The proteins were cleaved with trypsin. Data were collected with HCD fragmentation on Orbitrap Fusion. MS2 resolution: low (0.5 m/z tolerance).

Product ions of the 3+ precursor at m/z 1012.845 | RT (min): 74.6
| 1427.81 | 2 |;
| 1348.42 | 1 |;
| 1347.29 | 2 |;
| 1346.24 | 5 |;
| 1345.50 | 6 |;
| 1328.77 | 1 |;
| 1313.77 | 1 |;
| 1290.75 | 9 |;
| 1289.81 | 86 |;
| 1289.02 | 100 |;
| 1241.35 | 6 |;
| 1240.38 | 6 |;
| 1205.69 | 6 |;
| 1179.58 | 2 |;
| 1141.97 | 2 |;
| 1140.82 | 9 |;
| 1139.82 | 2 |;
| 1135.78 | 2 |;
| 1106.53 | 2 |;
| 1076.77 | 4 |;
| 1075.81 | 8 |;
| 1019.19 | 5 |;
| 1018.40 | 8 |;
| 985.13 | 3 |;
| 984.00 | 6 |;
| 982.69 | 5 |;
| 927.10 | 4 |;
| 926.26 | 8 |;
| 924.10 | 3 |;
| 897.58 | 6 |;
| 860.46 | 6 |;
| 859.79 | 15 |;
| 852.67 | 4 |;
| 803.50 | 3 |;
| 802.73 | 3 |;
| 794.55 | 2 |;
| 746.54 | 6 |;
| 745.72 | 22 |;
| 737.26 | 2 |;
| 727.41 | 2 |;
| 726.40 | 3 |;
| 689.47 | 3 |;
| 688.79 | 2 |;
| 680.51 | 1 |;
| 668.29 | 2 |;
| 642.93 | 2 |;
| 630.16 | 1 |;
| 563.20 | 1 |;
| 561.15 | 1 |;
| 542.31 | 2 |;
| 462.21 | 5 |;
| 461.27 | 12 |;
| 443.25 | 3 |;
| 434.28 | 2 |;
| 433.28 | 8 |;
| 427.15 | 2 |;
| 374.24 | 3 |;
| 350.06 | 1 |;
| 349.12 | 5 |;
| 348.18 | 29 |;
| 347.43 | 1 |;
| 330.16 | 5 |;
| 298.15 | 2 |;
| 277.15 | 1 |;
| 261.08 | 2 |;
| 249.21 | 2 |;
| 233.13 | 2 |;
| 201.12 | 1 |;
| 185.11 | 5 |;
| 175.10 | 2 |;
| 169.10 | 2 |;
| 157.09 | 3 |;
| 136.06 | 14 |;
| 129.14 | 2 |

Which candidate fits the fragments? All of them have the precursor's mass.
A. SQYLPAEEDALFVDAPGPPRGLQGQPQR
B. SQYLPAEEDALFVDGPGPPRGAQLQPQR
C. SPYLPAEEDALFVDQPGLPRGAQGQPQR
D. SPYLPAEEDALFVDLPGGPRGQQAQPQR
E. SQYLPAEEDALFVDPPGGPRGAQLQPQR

Chosen: D (SPYLPAEEDALFVDLPGGPRGQQAQPQR). Tally of matched b and y ions: 3 for A, 2 for B, 15 for C, 17 for D and 2 for E.

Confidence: firm, 99%
Matched peaks: 136.06 Imm-Y, 185.11 b2+, 330.16 b3-H2O+, 348.18 b3+, 433.28 a4+, 443.25 b4-H2O+, 461.27 b4+, 462.21 b4+ isotope, 745.72 y14++, 852.67 y16++, 859.79 y24+++, 926.26 y17++, 982.69 y18++, 984.00 y27+++, 1018.40 y19++, 1075.81 y20++, 1205.69 y11-NH3+, 1240.38 y23++, 1289.02 y24++, 1345.50 y25++